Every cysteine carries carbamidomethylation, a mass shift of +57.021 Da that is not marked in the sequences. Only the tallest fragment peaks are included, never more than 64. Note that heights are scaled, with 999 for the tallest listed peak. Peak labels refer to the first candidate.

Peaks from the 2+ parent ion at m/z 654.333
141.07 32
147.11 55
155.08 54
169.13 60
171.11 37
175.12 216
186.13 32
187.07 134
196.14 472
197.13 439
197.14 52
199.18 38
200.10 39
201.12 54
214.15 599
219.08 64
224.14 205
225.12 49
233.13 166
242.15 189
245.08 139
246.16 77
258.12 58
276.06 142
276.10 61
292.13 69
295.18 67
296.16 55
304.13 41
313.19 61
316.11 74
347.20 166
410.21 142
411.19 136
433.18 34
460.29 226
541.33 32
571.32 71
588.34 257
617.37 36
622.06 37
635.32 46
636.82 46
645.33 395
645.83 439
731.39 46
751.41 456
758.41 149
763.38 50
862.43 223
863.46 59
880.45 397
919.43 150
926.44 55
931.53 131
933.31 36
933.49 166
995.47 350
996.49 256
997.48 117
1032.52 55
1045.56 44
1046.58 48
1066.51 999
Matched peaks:
1066.51	y9
214.15	a2
751.41	y6
645.83	precursor-NH3^2+
880.45	y7
645.33	precursor-H2O^2+
995.47	y8
588.34	y5
460.29	y4
862.43	y7-H2O
175.12	y1
224.14	b2-H2O
242.15	b2
347.20	y3
410.21	b4-H2O
245.08	internal-DE
411.19	b4-NH3
187.07	internal-AD
246.16	y2
316.11	internal-ADE
571.32	y5-NH3
292.13	internal-YQ
295.18	b3-H2O
313.19	b3
296.16	b3-NH3
225.12	b2-NH3
What it could be:
1) QIADEYQLTAR (secure)
Modified residues: none
Formula: C56H90N16O20
Theoretical neutral mass: 1306.6517 Da
Share of listed intensity explained: 64%
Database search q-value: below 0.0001
From protein: HTH cro/C1-type domain-containing protein (B9G79_10245, A0A1Z3N8X2)
Location: 109-119
Stretches of unproven order: Q1-I2

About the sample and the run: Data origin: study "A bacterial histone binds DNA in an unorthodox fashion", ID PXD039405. The study tests whether the histone-fold protein Bd0055 is an abundant chromatin component in the predatory bacterium Bdellovibrio bacteriovorus. Label-free proteomics was done on whole cell extracts of attack-phase cells and on sucrose-gradient fractions (soluble top fraction versus nucleoid fraction) to measure protein abundance and nucleoid enrichment. This deposit holds whole cell extract runs and top-fraction runs, each in duplicate. The sample: organism: Bdellovibrio bacteriovorus; material: cells; extract: whole cell extract; method: Q Exactive, HCD, 120 min gradient. The sample was digested using trypsin. Which fragmentation method? HCD.